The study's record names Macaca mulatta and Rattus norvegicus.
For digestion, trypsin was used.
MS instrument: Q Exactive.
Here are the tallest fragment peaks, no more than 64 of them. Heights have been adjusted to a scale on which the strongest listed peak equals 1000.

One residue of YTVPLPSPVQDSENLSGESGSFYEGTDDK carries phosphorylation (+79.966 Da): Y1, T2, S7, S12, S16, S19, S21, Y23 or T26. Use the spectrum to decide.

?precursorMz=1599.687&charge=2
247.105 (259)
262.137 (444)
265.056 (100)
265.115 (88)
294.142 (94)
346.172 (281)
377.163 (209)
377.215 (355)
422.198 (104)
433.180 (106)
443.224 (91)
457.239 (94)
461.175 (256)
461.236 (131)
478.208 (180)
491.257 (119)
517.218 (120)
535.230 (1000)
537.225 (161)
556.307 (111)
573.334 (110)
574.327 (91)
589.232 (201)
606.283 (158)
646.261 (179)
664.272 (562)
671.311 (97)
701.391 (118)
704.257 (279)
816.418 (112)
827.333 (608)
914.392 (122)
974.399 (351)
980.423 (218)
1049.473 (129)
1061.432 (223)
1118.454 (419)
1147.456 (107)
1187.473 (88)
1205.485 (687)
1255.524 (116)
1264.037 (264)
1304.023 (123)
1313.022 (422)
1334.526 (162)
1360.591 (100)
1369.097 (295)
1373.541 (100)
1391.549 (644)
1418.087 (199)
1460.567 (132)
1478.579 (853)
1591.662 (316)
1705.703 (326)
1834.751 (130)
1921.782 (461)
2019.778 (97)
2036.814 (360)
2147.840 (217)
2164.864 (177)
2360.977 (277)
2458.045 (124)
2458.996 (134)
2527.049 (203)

Position of the modification: S7. Written out: YTVPLPS(+79.97)PVQDSENLSGESGSFYEGTDDK. Ion(s) b4 at 461.236, y24^2 at 1313.022 and y26^2 at 1418.087: match for S7, no match for T2. S7, not S12, is consistent with y18 at 1921.782, y19 at 2036.814 and y22 at 2360.977. S7 accounts for b4 at 461.236, y24^2 at 1313.022 and y26^2 at 1418.087, which Y1 cannot do.

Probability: 0.99
Interpreted peaks: b2-H2O at 247.105 | y2 at 262.137 | int PS(+79.97) at 265.056 | b2 at 265.115 | b3-H2O at 346.172 | y3 at 377.163 | b4-H2O at 443.224 | int PS(+79.97)PV at 461.175 | b4 at 461.236 | y4 at 478.208 | y5-H2O at 517.218 | y5 at 535.230 | b5-H2O at 556.307 | int PS(+79.97)PVQ at 589.232 | y6-H2O at 646.261 | y6 at 664.272 | int PLPS(+79.97)PV at 671.311 | int PS(+79.97)PVQD at 704.257 | y7 at 827.333 | y8 at 974.399 | y9 at 1061.432 | y10 at 1118.454 | y11-H2O at 1187.473 | y11 at 1205.485 | y24-H3PO4^2 at 1264.037 | y24-H2O^2 at 1304.023 | y24^2 at 1313.022 | y12 at 1334.526 | y26-H3PO4^2 at 1369.097 | y13-H2O at 1373.541 | y13 at 1391.549 | y26^2 at 1418.087 | y14-H2O at 1460.567 | y14 at 1478.579 | y15 at 1591.662 | y16 at 1705.703 | y17 at 1834.751 | y18 at 1921.782 | y19-NH3 at 2019.778 | y19 at 2036.814 | y20-NH3 at 2147.840 | y20 at 2164.864 | y22 at 2360.977 | y24-H3PO4 at 2527.049